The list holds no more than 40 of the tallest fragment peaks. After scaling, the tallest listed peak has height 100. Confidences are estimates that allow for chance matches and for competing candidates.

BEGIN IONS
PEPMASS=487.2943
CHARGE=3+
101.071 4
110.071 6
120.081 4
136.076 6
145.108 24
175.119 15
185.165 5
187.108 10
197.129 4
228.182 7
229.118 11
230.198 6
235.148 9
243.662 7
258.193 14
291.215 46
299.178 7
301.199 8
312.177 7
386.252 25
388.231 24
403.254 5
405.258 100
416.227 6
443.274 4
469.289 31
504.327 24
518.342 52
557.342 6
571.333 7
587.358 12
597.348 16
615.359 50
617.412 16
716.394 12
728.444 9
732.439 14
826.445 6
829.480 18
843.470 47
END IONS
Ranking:
1) [iTRAQ4plex]-IQTQIDVINK[iTRAQ4plex], probability 0.99
Elemental formula: C59[13C]6H114N16[15N]2O19 | Precursor mass error: -2.7 ppm | Explained intensity: 72% | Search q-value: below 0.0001 | Protein match: Calcium-transporting ATPase (Atp2b4, E9Q828) | Location: 1101-1110 | Taxon: Mus musculus
Matched peaks: 101.071 imm Q, 145.108 intact tag, 229.118 int(ID), 230.198 a1, 258.193 b1, 291.215 y1, 386.252 b2, 388.231 y2-NH3, 405.258 y2, 469.289 b3-H2O, 518.342 y3, 597.348 b4-H2O, 615.359 b4, 617.412 y4, 728.444 b5, 732.439 y5, 826.445 b6-NH3, 843.470 b6

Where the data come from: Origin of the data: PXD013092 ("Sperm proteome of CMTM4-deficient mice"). The sample analysed here came from Mus musculus. Sample details: material: sperm; itraq mix: Cmtm4 knockout and wild type. The protein sample was treated with trypsin for digestion. The measurements were made on Q Exactive.